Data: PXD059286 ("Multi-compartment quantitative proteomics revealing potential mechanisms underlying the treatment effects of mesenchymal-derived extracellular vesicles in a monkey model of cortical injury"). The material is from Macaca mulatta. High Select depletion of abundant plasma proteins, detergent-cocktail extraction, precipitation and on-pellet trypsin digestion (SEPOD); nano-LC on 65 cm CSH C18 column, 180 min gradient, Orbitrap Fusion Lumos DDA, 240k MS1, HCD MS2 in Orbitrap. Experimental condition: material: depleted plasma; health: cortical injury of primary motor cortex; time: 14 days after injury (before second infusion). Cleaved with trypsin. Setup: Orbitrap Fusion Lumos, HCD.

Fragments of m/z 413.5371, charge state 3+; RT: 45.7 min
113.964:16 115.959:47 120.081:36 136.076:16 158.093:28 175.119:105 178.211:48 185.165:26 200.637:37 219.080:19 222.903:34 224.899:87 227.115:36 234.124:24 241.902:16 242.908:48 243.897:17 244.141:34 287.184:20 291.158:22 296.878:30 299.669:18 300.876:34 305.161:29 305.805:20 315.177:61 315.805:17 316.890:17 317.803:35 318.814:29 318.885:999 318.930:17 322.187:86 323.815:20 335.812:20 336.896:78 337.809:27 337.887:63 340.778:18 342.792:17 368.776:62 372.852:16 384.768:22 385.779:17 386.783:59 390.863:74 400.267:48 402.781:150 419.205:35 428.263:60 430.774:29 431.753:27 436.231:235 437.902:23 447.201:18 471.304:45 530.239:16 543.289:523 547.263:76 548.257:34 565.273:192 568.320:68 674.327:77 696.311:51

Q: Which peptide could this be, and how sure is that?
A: SRALDMENFR - very strong, 99%

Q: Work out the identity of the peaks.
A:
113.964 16 ?
115.959 47 ?
120.081 36 Imm-F
136.076 16 ?
158.093 28 b3(2+)
175.119 105 y1
178.211 48 ?
185.165 26 ?
200.637 37 ?
219.080 19 ?
222.903 34 ?
224.899 87 ?
227.115 36 b2-NH3
234.124 24 ?
241.902 16 ?
242.908 48 ?
243.897 17 ?
244.141 34 b2
287.184 20 a3
291.158 22 ?
296.878 30 ?
299.669 18 ?
300.876 34 ?
305.161 29 y2-NH3
305.805 20 ?
315.177 61 b3
315.805 17 ?
316.890 17 ?
317.803 35 ?
318.814 29 ?
318.885 999 ?
318.930 17 ?
322.187 86 y2
323.815 20 ?
335.812 20 ?
336.896 78 ?
337.809 27 ?
337.887 63 ?
340.778 18 ?
342.792 17 ?
368.776 62 ?
372.852 16 ?
384.768 22 ?
385.779 17 ?
386.783 59 ?
390.863 74 ?
400.267 48 a4
402.781 150 ?
419.205 35 y3-NH3
428.263 60 b4
430.774 29 ?
431.753 27 ?
436.231 235 y3
437.902 23 ?
447.201 18 ?
471.304 45 ?
530.239 16 ?
543.289 523 b5
547.263 76 y4-H2O
548.257 34 ?
565.273 192 y4
568.320 68 ?
674.327 77 b6
696.311 51 y5

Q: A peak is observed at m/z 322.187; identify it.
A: The peak at m/z 322.187 comes from y2, that is, the last 2 residues (FR), charge 1+.

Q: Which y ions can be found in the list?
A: y1, y2, y3, y4 and y5.

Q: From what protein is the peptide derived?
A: Inter-alpha-trypsin inhibitor heavy chain 2 (EGK_19441, G7N1J8), residues 157 to 166 (other genes whose proteins hold it: 1).

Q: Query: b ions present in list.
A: b2, b3, b4, b5 and b6.